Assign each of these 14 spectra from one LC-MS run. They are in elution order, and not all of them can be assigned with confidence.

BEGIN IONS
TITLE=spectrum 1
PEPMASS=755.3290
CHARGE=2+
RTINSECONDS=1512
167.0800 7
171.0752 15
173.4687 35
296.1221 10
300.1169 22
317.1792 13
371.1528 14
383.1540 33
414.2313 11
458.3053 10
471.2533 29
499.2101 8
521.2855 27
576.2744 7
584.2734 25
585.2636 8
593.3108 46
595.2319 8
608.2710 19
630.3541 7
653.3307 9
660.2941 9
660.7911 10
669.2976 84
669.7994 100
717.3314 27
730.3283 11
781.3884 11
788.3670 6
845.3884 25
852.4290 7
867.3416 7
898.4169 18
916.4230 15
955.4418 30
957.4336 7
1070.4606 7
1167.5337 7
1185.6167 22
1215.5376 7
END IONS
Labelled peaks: 317.18 [y3], 414.23 [y4], 471.25 [y5], 730.33 [y8], 898.42 [y10], 955.44 [y11], 1070.46 [y12], 1167.53 [y13], 669.30 [y15^2], 660.29 [y15-H2O^2], 660.79 [y15-NH3^2], 383.15 [DP(+15.99)GP internal], 669.80 [y15^2+i]
Match: GDP(+15.99)GPDGPAGSDGPP(+15.99)GK, probability 0.75; something unlisted, probability 0.25

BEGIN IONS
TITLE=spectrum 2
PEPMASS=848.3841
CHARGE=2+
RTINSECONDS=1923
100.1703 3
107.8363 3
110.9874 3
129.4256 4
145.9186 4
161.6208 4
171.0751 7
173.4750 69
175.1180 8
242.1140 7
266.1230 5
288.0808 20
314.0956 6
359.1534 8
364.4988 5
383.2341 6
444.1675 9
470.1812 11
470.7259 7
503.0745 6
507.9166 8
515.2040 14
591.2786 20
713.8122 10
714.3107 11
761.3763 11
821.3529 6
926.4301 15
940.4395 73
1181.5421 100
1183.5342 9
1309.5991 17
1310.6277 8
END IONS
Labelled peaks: 175.12 [y1], 940.44 [y10], 470.73 [y10^2], 1181.54 [y13], 591.28 [y13^2], 1309.60 [y15], 288.08 [b3], 444.17 [b5], 515.20 [b6], 171.08 [P(+15.99)G internal]
Match: DGDVGAP(+15.99)GAP(+15.99)GP(+15.99)AGPAGER, probability 0.20; DGDVGAP(+15.99)GAP(+15.99)GPAGP(+15.99)AGER, probability 0.20; something unlisted, probability 0.60

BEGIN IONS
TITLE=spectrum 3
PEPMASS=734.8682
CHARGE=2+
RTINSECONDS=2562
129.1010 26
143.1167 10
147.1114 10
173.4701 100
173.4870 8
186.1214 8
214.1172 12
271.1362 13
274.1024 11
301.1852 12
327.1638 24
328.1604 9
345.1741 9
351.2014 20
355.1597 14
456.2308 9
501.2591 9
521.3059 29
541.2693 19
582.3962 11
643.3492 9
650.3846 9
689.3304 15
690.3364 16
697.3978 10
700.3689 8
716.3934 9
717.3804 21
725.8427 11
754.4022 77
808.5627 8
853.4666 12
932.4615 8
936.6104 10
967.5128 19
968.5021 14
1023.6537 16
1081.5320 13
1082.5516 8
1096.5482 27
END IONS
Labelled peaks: 147.11 [y1], 301.19 [y3], 501.26 [y5], 697.40 [y7], 754.40 [y8], 853.47 [y9], 967.51 [y10], 1096.55 [y11], 274.10 [b3], 129.10 [y1-H2O], 355.16 [b4-H2O], 725.84 [prec-H2O^2], 271.14 [NVG internal]
Match: ESGVENVGPVAEGPK, probability 0.99
Elemental formula: C62H101N17O24
Bonds covered: 9 of 14
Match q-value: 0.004
Peptide ends: one end was not made by the enzyme

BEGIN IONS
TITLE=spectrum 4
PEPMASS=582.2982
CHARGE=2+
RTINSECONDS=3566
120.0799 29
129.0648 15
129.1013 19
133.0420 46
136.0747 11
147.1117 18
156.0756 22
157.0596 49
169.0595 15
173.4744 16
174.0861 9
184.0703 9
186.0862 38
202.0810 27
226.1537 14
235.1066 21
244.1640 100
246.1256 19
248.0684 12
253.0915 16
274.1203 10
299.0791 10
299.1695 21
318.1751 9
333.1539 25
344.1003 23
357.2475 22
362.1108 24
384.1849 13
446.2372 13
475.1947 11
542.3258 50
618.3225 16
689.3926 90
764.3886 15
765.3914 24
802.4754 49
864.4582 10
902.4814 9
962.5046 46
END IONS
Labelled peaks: 147.11 [y1], 244.16 [y2], 357.25 [y3], 542.33 [y5], 689.39 [y6], 802.48 [y7], 962.50 [y8], 202.08 [b2], 362.11 [b3], 475.19 [b4], 129.10 [y1-H2O], 226.15 [y2-H2O], 184.07 [b2-H2O], 344.10 [b3-H2O], 174.09 [a2], 186.09 [GQ internal], 246.13 [C(+57.02)L-CO internal], 248.07 [SC(+57.02) internal], 274.12 [C(+57.02)L internal], 299.17 [GQL internal], 333.15 [FGQ internal], 446.24 [LFGQ internal], 120.08 [Imm-F], 133.04 [Imm-C(cam)]
Match: (+57.02)-GSC(+57.02)LFGQLPK, probability 0.70; something unlisted, probability 0.30

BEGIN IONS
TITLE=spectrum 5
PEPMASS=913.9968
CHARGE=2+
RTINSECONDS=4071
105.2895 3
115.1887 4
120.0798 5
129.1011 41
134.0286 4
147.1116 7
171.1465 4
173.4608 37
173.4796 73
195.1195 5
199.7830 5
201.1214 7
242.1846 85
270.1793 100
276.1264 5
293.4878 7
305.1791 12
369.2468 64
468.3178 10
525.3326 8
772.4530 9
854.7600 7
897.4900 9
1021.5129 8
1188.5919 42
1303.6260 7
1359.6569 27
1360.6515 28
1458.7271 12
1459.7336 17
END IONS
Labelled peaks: 147.11 [y1], 305.18 [y3], 1188.59 [y11], 1359.66 [y13], 1458.73 [y14], 270.18 [b2], 369.25 [b3], 468.32 [b4], 525.33 [b5], 129.10 [a1], 242.18 [a2], 1360.65 [y13+i], 1459.73 [y14+i]
Match: (+57.02)-VLVVGNPANTNC(+57.02)LIASK, probability 0.40; something unlisted, probability 0.60

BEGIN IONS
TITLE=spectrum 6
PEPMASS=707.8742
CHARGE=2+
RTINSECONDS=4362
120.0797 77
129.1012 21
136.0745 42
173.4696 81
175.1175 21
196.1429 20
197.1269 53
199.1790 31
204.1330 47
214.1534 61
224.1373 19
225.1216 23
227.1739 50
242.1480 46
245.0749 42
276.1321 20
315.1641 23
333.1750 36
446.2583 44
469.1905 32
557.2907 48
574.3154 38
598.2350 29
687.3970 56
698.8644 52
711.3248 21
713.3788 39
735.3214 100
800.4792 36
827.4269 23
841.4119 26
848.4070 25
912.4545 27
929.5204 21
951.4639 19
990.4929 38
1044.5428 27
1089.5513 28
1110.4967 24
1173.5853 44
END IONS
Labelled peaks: 333.18 [y2], 446.26 [y3], 574.32 [y4], 687.40 [y5], 800.48 [y6], 929.52 [y7], 1044.54 [y8], 1173.59 [y9], 242.15 [b2], 841.41 [b7], 129.10 [y1-H2O], 315.16 [y2-H2O], 557.29 [y4-NH3], 224.14 [b2-H2O], 225.12 [b2-NH3], 469.19 [b4-NH3], 598.24 [b5-NH3], 951.46 [b8-H2O], 214.15 [a2], 698.86 [prec-H2O^2], 199.18 [LI-CO internal], 227.17 [LI internal], 245.07 [ED internal]
Match: QLEDELIQLE(+57.02)K, probability 0.60; QLEDELIQLEK(+57.02), probability 0.15; something unlisted, probability 0.25

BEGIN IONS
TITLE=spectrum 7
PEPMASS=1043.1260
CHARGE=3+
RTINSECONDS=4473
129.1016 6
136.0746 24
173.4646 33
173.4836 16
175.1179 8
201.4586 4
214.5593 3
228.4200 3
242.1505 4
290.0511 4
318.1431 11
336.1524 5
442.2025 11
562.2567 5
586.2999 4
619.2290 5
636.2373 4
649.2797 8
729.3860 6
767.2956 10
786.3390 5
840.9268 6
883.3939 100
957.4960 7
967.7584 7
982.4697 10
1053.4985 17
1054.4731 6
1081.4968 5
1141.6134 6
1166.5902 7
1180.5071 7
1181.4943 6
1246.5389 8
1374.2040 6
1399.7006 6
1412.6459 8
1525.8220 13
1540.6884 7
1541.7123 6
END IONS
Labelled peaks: 175.12 [y1], 562.26 [y5], 649.28 [y6], 786.34 [y7], 883.39 [y8], 442.20 [y8^2], 982.47 [y9], 1053.50 [y10], 1166.59 [y11], 1412.65 [y13], 1540.69 [y14], 1180.51 [y22^2], 336.15 [b3], 767.30 [b7], 318.14 [b3-H2O], 619.23 [b6-NH3], 136.07 [Imm-Y]
Match: ATYADNMAESSMSNIQMDIAVPHSTGNDR via the M+1 peak, probability 0.90
Elemental formula: C126H200N38O49S3
Bonds covered: 12 of 28
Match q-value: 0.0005

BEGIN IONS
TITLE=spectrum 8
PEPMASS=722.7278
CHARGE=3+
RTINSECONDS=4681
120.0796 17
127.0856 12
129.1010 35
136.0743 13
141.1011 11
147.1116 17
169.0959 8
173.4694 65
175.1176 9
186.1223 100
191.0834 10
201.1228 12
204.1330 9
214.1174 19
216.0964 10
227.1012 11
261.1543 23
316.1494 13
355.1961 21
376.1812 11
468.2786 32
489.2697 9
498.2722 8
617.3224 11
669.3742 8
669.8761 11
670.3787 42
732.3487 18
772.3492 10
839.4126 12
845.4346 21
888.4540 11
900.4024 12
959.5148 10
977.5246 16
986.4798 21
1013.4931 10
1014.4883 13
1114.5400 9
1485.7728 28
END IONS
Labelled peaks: 147.11 [y1], 261.15 [y2], 376.18 [y3], 617.32 [y5], 732.35 [y6], 845.43 [y7], 1485.77 [y13], 214.12 [b2], 129.10 [y1-H2O], 186.12 [a2], 355.20 [PEK internal], 468.28 [PEKI internal]
Match: NVPEKIPLDTTLLDLQN(+0.98)NK, probability 0.85; something unlisted, probability 0.15
Elemental formula: C95H160N24O33
Bonds covered: 8 of 18
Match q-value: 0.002

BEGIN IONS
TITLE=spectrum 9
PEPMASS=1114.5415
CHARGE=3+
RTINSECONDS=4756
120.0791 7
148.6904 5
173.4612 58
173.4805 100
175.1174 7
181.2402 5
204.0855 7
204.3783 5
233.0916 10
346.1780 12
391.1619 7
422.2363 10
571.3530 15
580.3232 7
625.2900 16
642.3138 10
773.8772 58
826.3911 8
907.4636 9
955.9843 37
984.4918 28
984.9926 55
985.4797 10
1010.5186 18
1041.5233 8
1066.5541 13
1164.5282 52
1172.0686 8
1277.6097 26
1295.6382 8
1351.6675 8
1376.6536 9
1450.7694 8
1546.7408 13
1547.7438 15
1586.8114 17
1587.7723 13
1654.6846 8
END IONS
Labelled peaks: 175.12 [y1], 580.32 [y6], 1295.64 [y13], 1546.74 [y16], 773.88 [y16^2], 907.46 [y19^2], 955.98 [y20^2], 984.49 [y21^2], 1172.07 [y24^2], 1277.61 [y13-H2O], 422.24 [PGLPG internal], 120.08 [Imm-F], 984.99 [y21^2+i], 1547.74 [y16+i]
Match: EFQSFTEQDFIGPPGLPGPQGEEGSKGPPGPR via the M+2 peak, probability 0.90
Elemental formula: C149H219N39O49
Bonds covered: 8 of 31
Protein match: EMILIN-1-like protein (ROHU_027317, A0A498LDT5)

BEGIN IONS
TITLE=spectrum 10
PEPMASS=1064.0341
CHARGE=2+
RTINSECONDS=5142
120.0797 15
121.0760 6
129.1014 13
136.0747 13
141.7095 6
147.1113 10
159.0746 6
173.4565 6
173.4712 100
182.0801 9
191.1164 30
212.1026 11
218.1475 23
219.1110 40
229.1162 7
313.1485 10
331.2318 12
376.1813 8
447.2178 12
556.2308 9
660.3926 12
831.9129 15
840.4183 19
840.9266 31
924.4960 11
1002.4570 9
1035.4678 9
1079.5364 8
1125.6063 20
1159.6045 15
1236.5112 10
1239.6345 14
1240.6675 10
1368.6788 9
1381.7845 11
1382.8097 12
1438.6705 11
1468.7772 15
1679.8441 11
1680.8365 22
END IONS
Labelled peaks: 147.11 [y1], 218.15 [y2], 331.23 [y3], 660.39 [y6], 924.50 [y8], 1239.63 [y11], 1679.84 [y15], 840.42 [y15^2], 219.11 [b2], 447.22 [b4], 1002.46 [b9], 129.10 [y1-H2O], 831.91 [y15-NH3^2], 191.12 [a2], 212.10 [PN internal], 229.12 [ID internal], 313.15 [PNT internal], 376.18 [FID internal], 556.23 [PNTQD internal], 120.08 [Imm-F], 136.07 [Imm-Y], 840.93 [y15^2+i], 1680.84 [y15+i]
Match: AFIDPNTQDSLTYSELLAK via the M+1 peak, probability 0.85; AFIDPNTQ(+0.98)DSLTYSELLAK, probability 0.15
Elemental formula: C95H148N22O33
Bonds covered: 9 of 18
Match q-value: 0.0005
Protein match: Plectin (ROHU_003979, A0A498NRH8)

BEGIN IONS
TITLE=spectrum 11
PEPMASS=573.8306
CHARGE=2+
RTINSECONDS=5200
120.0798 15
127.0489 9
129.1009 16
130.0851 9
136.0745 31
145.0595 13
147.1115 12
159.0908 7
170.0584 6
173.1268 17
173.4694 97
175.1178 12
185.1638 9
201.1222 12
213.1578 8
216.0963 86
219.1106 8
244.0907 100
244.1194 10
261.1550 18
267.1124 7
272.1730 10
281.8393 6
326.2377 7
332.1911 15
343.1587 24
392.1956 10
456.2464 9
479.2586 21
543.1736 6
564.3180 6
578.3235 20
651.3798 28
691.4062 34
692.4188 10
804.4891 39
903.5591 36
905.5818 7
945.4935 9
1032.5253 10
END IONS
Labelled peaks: 147.11 [y1], 261.16 [y2], 332.19 [y3], 479.26 [y4], 578.32 [y5], 691.41 [y6], 804.49 [y7], 903.56 [y8], 244.09 [b2], 343.16 [b3], 456.25 [b4], 129.10 [y1-H2O], 130.09 [y1-NH3], 145.06 [a1], 216.10 [a2], 185.16 [VL-CO internal], 213.16 [VL internal], 219.11 [FA internal], 120.08 [Imm-F]
Match: (+43.01)-EAVLLVFANK, probability 0.90
Elemental formula: C53H87N13O15
Bonds covered: 8 of 9
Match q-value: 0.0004
Protein match: ADP-ribosylation factor (ROHU_036377, A0A498M4H7)

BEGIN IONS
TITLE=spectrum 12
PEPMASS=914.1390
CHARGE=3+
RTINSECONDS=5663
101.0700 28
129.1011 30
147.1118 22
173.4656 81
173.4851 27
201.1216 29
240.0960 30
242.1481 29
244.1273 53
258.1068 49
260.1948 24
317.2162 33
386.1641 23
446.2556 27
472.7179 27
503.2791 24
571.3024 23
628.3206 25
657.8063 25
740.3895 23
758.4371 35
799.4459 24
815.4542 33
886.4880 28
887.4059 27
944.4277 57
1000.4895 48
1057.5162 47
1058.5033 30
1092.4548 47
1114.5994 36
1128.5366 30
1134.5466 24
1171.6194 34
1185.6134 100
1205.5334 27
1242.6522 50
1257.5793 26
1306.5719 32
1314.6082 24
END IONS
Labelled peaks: 147.11 [y1], 260.19 [y2], 446.26 [y4], 758.44 [y7], 886.49 [y8], 1171.62 [y10], 1242.65 [y11], 571.30 [b5], 887.41 [b8], 1000.49 [b9], 1128.54 [b10], 1257.58 [b11], 129.10 [y1-H2O], 386.16 [QEQ internal], 101.07 [Imm-Q]
Match: KLEAESNDLQEQIAD(+57.02)LQAQIADLK, probability 0.45; KLEAESNDLQE(+57.02)QIADLQAQIADLK, probability 0.10; (+57.02)-KLEAESNDLQEQIADLQAQIADLK, probability 0.10; something unlisted, probability 0.35

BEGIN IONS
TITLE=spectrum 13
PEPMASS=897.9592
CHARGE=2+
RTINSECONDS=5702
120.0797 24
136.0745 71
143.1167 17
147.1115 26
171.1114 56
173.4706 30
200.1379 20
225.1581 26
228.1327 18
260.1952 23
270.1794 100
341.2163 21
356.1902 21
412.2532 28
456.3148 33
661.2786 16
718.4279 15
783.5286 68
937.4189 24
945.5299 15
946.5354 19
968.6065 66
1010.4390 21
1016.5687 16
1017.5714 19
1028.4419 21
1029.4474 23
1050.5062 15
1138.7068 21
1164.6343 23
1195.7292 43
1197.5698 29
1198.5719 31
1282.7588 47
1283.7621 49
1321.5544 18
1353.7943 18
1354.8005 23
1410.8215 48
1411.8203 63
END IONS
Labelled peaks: 147.11 [y1], 937.42 [y8], 1050.51 [y9], 1197.57 [y10], 228.13 [b2], 356.19 [b3], 200.14 [a2], 120.08 [Imm-F], 1198.57 [y10+i]
Match: NLQQIFLSWDSVSEK via the M+1 peak, probability 0.80; something unlisted, probability 0.20

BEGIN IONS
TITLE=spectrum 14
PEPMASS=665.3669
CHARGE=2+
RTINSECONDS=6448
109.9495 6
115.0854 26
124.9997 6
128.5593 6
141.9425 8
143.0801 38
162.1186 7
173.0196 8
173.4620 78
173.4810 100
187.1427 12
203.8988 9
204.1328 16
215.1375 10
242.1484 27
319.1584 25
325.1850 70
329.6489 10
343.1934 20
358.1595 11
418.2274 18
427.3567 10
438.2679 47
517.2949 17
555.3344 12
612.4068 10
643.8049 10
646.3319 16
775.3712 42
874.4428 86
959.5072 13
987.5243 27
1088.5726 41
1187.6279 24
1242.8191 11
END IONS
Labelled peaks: 204.13 [y2], 319.16 [y3], 418.23 [y4], 517.29 [y5], 646.33 [y6], 775.37 [y7], 874.44 [y8], 987.52 [y9], 1088.57 [y10], 1187.63 [y11], 143.08 [b1], 242.15 [b2], 343.19 [b3], 325.19 [b3-H2O], 438.27 [b4-H2O], 115.09 [a1], 187.14 [TI-CO internal], 215.14 [TI internal], 358.16 [VEE internal]
Match: (+43.01)-VVTIVEEVVDGK, probability 0.85; something unlisted, probability 0.15
Elemental formula: C58H100N14O21
Bonds covered: 10 of 11
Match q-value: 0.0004

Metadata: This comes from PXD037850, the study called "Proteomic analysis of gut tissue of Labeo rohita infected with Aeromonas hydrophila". Sample from Labeo rohita. Recorded for this sample: material: intestine tissue; treatment: vehicle (PBS injection); time: 48 hours post infection. For digestion, trypsin was used. Spectra were acquired by HCD fragmentation; the instrument was Orbitrap Fusion.